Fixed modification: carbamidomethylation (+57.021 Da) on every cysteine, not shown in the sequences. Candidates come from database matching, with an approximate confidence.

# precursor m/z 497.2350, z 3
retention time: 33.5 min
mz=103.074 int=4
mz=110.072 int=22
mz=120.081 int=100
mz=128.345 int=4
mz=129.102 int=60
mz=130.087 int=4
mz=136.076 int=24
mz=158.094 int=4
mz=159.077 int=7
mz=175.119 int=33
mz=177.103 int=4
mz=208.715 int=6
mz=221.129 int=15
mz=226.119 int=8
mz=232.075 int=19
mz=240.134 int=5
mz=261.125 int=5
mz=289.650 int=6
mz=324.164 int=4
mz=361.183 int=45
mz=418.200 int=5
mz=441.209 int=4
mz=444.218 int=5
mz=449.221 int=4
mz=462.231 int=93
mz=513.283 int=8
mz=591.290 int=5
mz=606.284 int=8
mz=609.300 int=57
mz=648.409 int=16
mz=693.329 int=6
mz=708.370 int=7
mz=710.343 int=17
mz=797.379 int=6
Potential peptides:
1) TGDKGFSSTFTGER (99%)
Modifications: none
Theoretical neutral mass: 1488.6845 Da
Mass error: -0.9 ppm
Matched intensity: 62%
Bonds covered: 8 of 13
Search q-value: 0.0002
Residues the ladder does not order: T1-G2, D3-F6, G12-E13
Fragment ions: 120.081: F immonium, 462.231: y4, 609.300: y5, 361.183: y3, 175.119: y1, 710.343: y6, 606.284: b6, 159.077: b2, 797.379: y7, 444.218: y4-18, 591.290: y5-18, 441.209: b9^2, 158.094: y1-17

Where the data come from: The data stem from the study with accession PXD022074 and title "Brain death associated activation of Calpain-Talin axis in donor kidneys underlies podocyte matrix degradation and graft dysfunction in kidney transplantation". This one is from Homo sapiens. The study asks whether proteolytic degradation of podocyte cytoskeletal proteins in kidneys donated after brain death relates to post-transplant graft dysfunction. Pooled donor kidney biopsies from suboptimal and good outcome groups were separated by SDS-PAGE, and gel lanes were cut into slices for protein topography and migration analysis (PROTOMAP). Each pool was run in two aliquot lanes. Recorded for this sample: run type: fraction series; material: kidney cortex biopsy, pooled; fraction: gel slice 19. Proteolysis was carried out with trypsin. Spectra from Q Exactive HF.